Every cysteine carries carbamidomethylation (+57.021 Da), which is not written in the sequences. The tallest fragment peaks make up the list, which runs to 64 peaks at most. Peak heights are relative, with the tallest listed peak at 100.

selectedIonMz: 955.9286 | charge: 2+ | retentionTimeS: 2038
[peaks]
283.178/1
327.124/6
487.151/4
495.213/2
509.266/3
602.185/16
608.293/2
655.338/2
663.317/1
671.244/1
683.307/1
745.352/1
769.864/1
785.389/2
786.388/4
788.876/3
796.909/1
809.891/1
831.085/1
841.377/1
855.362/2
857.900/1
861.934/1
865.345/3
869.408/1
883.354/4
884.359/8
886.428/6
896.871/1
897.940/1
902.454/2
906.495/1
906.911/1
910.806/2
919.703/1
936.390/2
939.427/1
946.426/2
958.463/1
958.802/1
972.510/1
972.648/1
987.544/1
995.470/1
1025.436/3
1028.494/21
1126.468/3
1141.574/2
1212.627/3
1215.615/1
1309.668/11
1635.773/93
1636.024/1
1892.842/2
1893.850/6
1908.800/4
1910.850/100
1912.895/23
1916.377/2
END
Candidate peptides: {"DCPNDPAIAATFETNFK": 0.99}
Formula: C83H123N21O29S; Monoisotopic mass: 1909.8516 Da; Mass error: -4.7 ppm; Intensity explained: 75%; Bond coverage: 10 of 16; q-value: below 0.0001; Taxon: Periconia digitata; Observed mass: 1909.843 Da; Order taken from the database: D1-C2, F12-E13, T14-K17
What each peak is:
mz,ion
509.266,y4
785.389,y6
886.428,y7
1028.494,y9
1141.574,y10
1212.627,y11
1309.668,y12
655.338,y12 2+
769.864,y14 2+
1635.773,y15
487.151,b4
602.185,b5
883.354,b8
1025.436,b10
1126.468,b11
869.408,y7-NH3
809.891,y15-NH3 2+
865.345,b8-H2O
936.390,b9-H2O
855.362,a8
1910.850,prec
495.213,PNDPA internal

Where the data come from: Sample organism: Periconia digitata. Conditions of this sample: strain: Y3 (CNCM I-4278); material: mycelium. Proteins were subjected to digestion with trypsin. Spectrometer: timsTOF Pro.